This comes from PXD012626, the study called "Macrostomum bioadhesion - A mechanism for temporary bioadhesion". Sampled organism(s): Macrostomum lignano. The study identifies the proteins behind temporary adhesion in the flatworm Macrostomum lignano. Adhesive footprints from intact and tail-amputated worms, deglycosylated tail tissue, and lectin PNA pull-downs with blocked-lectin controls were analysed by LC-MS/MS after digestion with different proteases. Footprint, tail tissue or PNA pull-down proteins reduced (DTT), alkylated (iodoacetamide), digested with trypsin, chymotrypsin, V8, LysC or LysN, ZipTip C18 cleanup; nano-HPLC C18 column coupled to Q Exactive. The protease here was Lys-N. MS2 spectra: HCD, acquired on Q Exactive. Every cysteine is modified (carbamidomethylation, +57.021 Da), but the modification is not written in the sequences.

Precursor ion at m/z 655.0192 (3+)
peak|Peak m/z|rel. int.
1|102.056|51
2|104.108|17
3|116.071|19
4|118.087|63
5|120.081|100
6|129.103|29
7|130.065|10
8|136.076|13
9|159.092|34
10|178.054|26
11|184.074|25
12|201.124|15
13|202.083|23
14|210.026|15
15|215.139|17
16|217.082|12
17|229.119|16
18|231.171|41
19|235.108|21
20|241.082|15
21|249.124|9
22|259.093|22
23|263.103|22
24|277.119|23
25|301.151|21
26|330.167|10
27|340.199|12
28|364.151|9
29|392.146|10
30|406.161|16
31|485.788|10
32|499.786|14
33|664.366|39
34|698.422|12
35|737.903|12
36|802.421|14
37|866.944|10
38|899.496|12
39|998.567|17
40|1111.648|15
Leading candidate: KKINDVSNVLTDFEELV - 99%
Monoisotopic mass: 1962.0310 Da; Matched intensity: 79%; Bond coverage: 10 of 16; Neutral mass: 1962.036 Da
Explained peaks: 102.056 [imm. E], 118.087 [y1], 120.081 [imm. F], 129.103 [b2++], 184.074 [int SN-H2O], 202.083 [int SN], 215.139 [int LT], 217.082 [int TD], 231.171 [y2], 235.108 [int DF-CO], 241.082 [int EE-H2O], 249.124 [int FE-CO], 259.093 [int EE], 263.103 [int DF], 277.119 [int FE], 301.151 [int VSN], 330.167 [int LTD], 364.151 [int TDF], 392.146 [int DFE], 406.161 [int FEE], 499.786 [b9++], 664.366 [b12++], 698.422 [b6], 737.903 [b13++], 802.421 [b14++], 866.944 [b15++], 899.496 [b8], 998.567 [b9], 1111.648 [b10]